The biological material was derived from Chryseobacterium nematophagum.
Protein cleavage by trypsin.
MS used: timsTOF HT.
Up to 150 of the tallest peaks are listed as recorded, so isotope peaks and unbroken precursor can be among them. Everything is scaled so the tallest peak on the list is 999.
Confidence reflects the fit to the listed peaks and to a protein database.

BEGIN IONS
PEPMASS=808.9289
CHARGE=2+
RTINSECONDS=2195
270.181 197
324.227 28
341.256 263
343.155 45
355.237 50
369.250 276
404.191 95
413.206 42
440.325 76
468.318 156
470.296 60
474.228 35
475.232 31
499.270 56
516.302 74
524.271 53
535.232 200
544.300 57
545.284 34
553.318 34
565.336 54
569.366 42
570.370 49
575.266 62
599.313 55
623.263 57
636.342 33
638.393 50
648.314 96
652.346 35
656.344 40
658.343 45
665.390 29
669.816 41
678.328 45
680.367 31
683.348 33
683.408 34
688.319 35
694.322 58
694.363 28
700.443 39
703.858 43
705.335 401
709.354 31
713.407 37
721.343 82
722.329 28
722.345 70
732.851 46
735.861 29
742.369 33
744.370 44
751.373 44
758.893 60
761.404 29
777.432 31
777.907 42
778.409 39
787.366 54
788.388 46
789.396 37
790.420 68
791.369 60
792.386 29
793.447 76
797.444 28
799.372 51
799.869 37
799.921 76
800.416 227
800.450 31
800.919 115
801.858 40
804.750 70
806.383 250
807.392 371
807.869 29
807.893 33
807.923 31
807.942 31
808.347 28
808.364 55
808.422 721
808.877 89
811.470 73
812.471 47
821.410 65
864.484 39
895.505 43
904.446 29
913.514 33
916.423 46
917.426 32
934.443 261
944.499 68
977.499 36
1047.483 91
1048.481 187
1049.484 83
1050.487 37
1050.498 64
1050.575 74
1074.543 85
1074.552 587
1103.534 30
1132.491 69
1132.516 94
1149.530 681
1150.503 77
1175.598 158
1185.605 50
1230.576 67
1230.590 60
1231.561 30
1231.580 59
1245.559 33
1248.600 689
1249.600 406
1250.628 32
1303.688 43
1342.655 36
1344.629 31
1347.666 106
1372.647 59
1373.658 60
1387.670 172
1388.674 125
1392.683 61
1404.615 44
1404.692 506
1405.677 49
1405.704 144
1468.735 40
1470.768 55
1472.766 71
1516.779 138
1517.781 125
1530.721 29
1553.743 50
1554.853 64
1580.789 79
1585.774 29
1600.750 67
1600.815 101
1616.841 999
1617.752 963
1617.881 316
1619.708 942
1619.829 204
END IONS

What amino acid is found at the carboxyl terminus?
R (arginine).

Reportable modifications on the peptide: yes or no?
Modifications to report: none.

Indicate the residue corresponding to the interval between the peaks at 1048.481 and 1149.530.
Taking the difference yields 101.049, in agreement with threonine (T), residue mass 101.048.

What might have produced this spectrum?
{"VIGVVTNQTGLMNDR": "confident"}

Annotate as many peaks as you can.
404.191 -> y_3, 535.232 -> y_4, 648.314 -> y_5, 705.335 -> y_6, 806.383 -> y_7, 934.443 -> y_8, 1048.481 -> y_9, 1149.530 -> y_10, 575.266 -> y_10^2, 1248.600 -> y_11, 1347.666 -> y_12, 1404.692 -> y_13, 270.181 -> b_3, 369.250 -> b_4, 468.318 -> b_5, 569.366 -> b_6, 683.408 -> b_7, 811.470 -> b_8, 916.423 -> y_8-H2O, 1230.590 -> y_11-H2O, 1387.670 -> y_13-NH3, 341.256 -> a_4, 440.325 -> a_5, 799.921 -> precursor-H2O^2, 800.416 -> precursor-NH3^2, 1616.841 -> precursor, 800.919 -> precursor-NH3^2 13C, 812.471 -> b_8 13C, 917.426 -> y_8-H2O 13C, 1049.484 -> y_9 13C, 1050.487 -> y_9 13C2, 1249.600 -> y_11 13C, 1388.674 -> y_13-NH3 13C, 1405.704 -> y_13 13C

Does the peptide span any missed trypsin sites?
Count: 0.

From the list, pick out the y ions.
y3, y4, y5, y6, y7, y8, y9, y10, y11, y12 and y13.